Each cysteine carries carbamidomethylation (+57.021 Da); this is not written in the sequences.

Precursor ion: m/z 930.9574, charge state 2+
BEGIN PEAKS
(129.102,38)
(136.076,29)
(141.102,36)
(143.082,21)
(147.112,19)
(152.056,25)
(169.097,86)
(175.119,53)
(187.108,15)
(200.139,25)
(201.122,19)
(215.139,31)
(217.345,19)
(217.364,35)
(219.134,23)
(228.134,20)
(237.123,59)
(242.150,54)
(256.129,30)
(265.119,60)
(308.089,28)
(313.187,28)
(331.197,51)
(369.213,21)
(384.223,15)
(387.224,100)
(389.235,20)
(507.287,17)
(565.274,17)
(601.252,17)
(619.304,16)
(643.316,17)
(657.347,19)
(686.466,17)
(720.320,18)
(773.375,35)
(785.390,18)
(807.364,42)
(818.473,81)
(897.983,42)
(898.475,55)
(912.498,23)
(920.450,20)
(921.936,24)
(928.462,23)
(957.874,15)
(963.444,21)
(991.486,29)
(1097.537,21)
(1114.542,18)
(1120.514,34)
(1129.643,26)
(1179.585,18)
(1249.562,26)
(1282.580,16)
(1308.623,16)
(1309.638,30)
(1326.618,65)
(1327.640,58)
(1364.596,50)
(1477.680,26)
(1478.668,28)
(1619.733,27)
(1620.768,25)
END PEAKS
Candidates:
#1 LQAALDEEALSGTNGSER - 90%
Mods: none | Formula: C75H125N23O32 | Calculated monoisotopic mass: 1859.8861 Da | Mass error: +7.6 ppm | Explained intensity: 22% | Cleavages seen: 11 of 17 | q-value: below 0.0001 | Protein: Heterogeneous nuclear ribonucleoprotein U isoform X1 (hnrnpua, E7F3J2) | Position in protein: 36-53 | Measured neutral mass: 1859.900 Da
Peak assignments: 175.119 (y1) | 242.150 (b2) | 313.187 (b3) | 384.223 (b4) | 720.320 (y7) | 807.364 (y8) | 920.450 (y9) | 921.936 (p-H2O(2+)) | 991.486 (y10) | 1120.514 (y11) | 1249.562 (y12) | 1364.596 (y13) | 1477.680 (y14) | 1619.733 (y16)

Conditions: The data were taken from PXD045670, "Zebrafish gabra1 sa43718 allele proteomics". This sample is of Danio rerio origin. Sample conditions: material: whole brain homogenate. The proteins had been digested by trypsin. Instrument for these spectra: Q Exactive.